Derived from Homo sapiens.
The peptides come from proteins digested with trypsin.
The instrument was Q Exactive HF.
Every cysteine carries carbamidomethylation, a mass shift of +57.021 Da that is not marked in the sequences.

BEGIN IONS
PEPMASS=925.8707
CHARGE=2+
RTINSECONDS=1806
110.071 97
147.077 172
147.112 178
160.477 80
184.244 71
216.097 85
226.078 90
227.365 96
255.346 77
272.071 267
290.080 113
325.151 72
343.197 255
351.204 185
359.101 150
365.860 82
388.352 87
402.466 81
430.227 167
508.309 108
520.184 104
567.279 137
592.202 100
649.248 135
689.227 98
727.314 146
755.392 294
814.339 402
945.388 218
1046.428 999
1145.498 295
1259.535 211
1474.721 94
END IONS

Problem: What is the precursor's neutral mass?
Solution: Mass (neutral) 1849.727 Da, computed as (m/z − 1.00728) × 2.

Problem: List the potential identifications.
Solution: ECSSQNVTMSCSEGFK
Posterior probability: 0.99

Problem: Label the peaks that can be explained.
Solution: y1 147.112, int. SQ 216.097, b2-H2O 272.071, b2 290.080, y3 351.204, b3-H2O 359.101, y5 567.279, b5 592.202, b6-NH3 689.227, y6 727.314, y7 814.339, y8 945.388, y9 1046.428, y10 1145.498, y11 1259.535

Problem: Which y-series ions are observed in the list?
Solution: y1, y3, y5, y6, y7, y8, y9, y10 and y11.

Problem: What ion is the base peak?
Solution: For m/z 1046.428, the assignment is y9: the last 9 residues (TMSCSEGFK), charge 1+.

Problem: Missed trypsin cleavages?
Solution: The peptide contains none.

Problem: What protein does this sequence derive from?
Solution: Lysosomal proton-coupled steroid conjugate and bile acid symporter SLC46A3 (SLC46A3, Q7Z3Q1), residues 224 to 239.